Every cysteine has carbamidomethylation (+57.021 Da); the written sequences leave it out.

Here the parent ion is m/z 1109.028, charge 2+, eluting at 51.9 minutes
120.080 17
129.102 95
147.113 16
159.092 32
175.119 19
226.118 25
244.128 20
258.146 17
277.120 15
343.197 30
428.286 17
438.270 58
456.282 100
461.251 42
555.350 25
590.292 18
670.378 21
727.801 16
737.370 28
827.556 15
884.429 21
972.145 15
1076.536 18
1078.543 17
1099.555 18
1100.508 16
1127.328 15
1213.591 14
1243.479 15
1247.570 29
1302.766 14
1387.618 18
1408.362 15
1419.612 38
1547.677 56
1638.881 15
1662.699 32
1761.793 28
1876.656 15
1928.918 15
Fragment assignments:
147.113: y1 +K
461.251: y3 +WQ
590.292: y4 +E
737.370: y5 +F
884.429: y6 +F
1100.508: y8 +SE
1247.570: y9 +F
1419.612: y11 +GD
1547.677: y13 +GA
1662.699: y14 +D
1761.793: y15 +V
343.197: b3 +VDK
456.282: b4 +L
555.350: b5 +V
670.378: b6 +D
129.102: y1-H2O
258.146: y2-NH3
438.270: b4-H2O
1099.555: b11-H2O
428.286: a4
244.128: internal-DK
277.120: internal-EF
120.080: immonium F
159.092: immonium W
Assignment: VDKLVDGAGDFSEFFEWQK - confident, 99%
Calculated mass: 2216.0426 Da
Backbone bonds with an ion: 12 of 18
Residues whose order the peaks leave open: V1-K3, G7-A8, G9-D10, S12-E13, W17-Q18

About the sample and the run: Conditions of this sample: run type: standard. The fragmentation method was HCD. The peptides are synthetic standards.